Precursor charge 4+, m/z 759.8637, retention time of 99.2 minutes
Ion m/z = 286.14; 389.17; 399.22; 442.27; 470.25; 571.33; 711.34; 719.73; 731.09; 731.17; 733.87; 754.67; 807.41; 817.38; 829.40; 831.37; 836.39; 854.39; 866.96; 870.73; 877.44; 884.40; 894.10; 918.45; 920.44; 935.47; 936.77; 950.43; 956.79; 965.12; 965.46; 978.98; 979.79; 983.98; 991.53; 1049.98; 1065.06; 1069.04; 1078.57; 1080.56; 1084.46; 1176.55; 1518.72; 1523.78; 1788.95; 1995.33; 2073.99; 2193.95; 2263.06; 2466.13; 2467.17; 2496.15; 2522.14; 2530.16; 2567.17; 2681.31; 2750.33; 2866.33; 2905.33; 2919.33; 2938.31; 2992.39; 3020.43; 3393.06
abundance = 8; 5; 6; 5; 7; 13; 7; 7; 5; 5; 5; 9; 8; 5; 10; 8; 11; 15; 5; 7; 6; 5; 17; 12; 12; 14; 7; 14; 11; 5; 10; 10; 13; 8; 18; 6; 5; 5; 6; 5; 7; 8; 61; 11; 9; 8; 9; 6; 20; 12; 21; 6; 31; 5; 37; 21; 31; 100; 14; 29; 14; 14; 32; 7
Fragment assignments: y27 2866.33, p++ 1518.72, y24 2567.17, y28-H2O 2919.33, y21-H2O 2263.06, y9 991.53, y25+++ 894.10, y28+++ 979.79, b27+++ 918.45, y23 2466.13, y7 807.41, b3 286.14, y22++ 1176.55, b21-H2O++ 1049.98, y10 1078.57
Leading candidate: VADALTNAVAHVDDM(+15.99)PNALSALSDLHAHK, carrying an aluminium ion in place of three protons (+23.958 Da) at an undetermined site
Confidence in the match: 0.35

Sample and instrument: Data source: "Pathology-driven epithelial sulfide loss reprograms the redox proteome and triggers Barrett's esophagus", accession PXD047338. Material from Homo sapiens was analysed. Sample conditions: material: esophageal biopsy. Digestion protease: trypsin. The data come from timsTOF Pro 2.